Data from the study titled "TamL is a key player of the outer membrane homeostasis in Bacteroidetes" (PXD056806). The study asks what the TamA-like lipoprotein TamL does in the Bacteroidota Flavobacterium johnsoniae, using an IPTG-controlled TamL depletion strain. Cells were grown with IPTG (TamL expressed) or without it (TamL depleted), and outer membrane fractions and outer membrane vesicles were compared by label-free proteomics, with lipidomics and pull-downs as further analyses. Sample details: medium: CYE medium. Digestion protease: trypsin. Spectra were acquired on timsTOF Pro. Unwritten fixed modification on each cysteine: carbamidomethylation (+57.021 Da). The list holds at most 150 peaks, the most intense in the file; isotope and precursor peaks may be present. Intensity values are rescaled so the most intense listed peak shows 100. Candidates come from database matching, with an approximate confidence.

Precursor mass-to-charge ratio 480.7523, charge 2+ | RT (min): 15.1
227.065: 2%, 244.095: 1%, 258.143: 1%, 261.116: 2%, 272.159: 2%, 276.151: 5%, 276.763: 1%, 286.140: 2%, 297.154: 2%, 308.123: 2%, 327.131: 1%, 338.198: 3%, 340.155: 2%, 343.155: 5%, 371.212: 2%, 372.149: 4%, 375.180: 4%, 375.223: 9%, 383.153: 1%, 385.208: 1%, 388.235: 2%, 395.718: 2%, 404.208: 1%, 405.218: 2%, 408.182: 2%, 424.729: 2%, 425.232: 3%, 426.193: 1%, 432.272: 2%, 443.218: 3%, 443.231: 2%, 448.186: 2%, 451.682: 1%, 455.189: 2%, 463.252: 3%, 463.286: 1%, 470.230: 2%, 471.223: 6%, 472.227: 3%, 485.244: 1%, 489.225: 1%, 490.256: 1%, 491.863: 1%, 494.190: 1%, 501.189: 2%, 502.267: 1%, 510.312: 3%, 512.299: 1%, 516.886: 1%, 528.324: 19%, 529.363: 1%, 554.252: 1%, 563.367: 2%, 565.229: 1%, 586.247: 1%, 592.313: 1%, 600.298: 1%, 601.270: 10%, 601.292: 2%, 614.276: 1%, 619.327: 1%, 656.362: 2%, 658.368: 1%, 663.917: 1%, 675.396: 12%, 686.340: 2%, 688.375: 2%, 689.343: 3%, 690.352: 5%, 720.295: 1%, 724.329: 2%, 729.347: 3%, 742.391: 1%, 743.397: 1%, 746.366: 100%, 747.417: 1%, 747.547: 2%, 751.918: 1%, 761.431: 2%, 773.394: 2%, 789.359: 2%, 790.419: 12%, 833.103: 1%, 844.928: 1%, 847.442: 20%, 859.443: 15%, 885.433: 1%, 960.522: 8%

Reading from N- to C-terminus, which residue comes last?
Lysine (K).

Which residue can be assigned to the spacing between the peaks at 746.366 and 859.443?
The residue mass of leucine or isoleucine (L/I) is 113.084, which matches the gap of 113.077.

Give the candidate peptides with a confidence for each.
TLGAQDVEK 99%

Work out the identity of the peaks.
y2-H2O+ (258.143); b3+ (272.159); y2+ (276.151); internal-GAQD (372.149); y3+ (375.223); y4+ (490.256); y5-H2O+ (600.298); y5-NH3+ (601.292); y6+ (689.343); y7-NH3+ (729.347); y7+ (746.366); y8+ (859.443)
Probably co-isolated: LGDFPQKR, 2+, precursor 480.77. Ions: b3+ (286.140); y4+ (528.324); y6+ (790.419); y7+ (847.442)